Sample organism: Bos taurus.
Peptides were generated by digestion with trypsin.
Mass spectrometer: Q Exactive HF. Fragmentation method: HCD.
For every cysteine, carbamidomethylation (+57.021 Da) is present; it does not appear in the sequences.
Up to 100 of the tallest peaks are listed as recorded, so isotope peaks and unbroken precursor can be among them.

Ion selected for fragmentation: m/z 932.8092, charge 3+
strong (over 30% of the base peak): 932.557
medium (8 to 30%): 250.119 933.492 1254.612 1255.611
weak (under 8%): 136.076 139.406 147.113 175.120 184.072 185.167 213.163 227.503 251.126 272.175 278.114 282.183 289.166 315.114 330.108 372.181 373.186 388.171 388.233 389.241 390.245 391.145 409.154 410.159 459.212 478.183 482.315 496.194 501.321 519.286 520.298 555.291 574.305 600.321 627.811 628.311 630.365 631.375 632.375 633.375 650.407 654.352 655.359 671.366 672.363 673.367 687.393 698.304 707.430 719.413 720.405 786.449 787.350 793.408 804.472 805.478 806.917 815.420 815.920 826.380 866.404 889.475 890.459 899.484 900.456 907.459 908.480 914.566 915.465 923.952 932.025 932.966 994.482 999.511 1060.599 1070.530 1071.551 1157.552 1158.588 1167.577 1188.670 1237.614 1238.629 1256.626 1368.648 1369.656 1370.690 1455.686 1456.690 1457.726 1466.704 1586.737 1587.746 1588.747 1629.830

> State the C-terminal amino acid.
R, that is, arginine.

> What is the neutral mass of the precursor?
In daltons, 2795.406, from (m/z − 1.00728) × 3.

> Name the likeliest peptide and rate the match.
1. LVCQVGENVPAPGTGEQQQPGPAPLPR (99%)

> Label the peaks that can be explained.
y8 (804.47); y16^2+ (815.42); y16^2+ M+1 (815.92); y21^2+ (1070.53); y1 (175.12); y8 M+1 (805.48); y4 (482.32); y14-18 (1457.73); b9 (999.51); y2 (272.18); b2 (213.16); y16 (1629.83); b5 (600.32); y6 (650.41); y7 (707.43); a2 (185.17); y16-17^2+ (806.92); y18^2+ (899.48); y11 (1188.67); y18-18^2+ (890.46); b11 (1167.58); y10 (1060.60)
Probable second peptide in the scan: NYMSNPSYNYEIVNR/2 at m/z 932.42, with b2 (278.11); y2 (289.17); y3 (388.23); b4 (496.19); y4 (501.32); y5 (630.37); y13 (1586.74)